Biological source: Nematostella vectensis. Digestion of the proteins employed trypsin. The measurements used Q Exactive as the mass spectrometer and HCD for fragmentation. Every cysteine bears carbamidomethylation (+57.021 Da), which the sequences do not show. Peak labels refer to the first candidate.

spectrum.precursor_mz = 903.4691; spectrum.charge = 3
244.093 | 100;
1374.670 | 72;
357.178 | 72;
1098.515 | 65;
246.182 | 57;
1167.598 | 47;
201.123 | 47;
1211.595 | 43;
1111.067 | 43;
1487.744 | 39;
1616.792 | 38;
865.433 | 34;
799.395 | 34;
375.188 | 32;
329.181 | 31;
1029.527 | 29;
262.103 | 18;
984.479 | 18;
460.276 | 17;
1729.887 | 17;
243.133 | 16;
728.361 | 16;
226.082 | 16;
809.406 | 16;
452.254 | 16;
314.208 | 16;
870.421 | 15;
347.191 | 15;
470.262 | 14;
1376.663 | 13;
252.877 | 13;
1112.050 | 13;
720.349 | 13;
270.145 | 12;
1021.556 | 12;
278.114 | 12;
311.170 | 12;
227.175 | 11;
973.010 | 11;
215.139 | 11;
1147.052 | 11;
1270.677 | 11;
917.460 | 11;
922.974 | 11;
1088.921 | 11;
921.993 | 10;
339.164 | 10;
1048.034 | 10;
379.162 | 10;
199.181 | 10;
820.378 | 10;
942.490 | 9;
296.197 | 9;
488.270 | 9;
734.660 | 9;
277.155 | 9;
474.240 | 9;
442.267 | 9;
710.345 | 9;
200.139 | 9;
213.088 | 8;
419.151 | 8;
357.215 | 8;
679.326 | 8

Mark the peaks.
246.182,y2
728.361,y6
799.395,y7
870.421,y8
984.479,y9
1098.515,y10
1211.595,y11
1374.670,y12
1487.744,y13
1616.792,y14
1729.887,y15
865.433,y15++
921.993,y16++
1029.527,y18++
1111.067,y19++
1167.598,y20++
262.103,b3
375.188,b4
488.270,b5
710.345,y6-H2O
679.326,y12-NH3++
244.093,b3-H2O
357.178,b4-H2O
470.262,b5-H2O
347.191,a4
460.276,a5
199.181,int LL-CO
201.123,int SL
215.139,int TL
227.175,int LL
243.133,int LE
277.155,int LY
278.114,int YN
296.197,int SLL-H2O
311.170,int NTL-H2O
314.208,int SLL
329.181,int NTL
379.162,int YNT
442.267,int NTLL

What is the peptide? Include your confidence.
SSSLLYNTLLELYLNNAAHETDVK (confidence 0.90)

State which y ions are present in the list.
y2, y6, y7, y8, y9, y10, y11, y12, y13, y14, y15, y16, y18, y19 and y20.

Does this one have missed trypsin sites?
No site was missed.

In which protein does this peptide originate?
RING-type domain-containing protein (NEMVEDRAFT_v1g208260, A7S847), residues 77 to 100.